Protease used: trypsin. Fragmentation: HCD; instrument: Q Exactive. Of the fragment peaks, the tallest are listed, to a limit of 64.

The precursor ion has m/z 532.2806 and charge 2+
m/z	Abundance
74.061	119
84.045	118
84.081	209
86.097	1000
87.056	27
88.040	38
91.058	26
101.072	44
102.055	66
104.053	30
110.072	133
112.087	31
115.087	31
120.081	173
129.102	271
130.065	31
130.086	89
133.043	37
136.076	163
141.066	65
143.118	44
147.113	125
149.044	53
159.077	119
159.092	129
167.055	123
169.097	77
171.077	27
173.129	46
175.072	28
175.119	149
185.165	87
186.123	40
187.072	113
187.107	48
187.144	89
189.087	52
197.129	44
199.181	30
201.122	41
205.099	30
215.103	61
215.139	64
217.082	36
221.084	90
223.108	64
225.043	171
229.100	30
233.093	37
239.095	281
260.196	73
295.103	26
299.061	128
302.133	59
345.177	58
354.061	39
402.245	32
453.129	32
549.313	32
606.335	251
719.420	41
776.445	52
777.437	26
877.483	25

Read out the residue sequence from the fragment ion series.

Taking the precursor at m/z 532.2806 with its charge of 2+, we get a neutral mass of 1062.547 Da.

The y-ion series, read from the C-terminus, with a start of 19.018 (water plus a proton):
y1 175.119: +156.101 = R
y3 402.245: +227.126 = possibly A + R, or L/I + N, or Q + V (order not shown)
y4 549.313: +147.068 = F
y5 606.335: +57.022 = G
y6 719.420: +113.085 = L/I
y7 776.445: +57.025 = G
y8 877.483: +101.038 = T
Spacing between the final y ion and MH+: 186.07 = possibly W, or A + D, or E + G (order not shown)

Sequence with mass gaps: <gap 186.07>TGLGF<gap 227.126>R. L = Leu or Ile.

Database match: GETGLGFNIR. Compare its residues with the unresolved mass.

186.07 = GE (calculated 186.064)
227.126 = NI (calculated 227.127)
Calculated mass 1062.546 Da; observed 1062.547 Da.

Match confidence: 99%
Fragment ions: imm T (74.061); imm E-H2O (84.045); imm L/I (86.097); imm N (87.056); imm E (102.055); imm R-NH3 (112.087); imm F (120.081); a2 (159.077); y1 (175.119); b2 (187.072); y3 (402.245); y4 (549.313); y5 (606.335); y6 (719.420); y7 (776.445); y8 (877.483)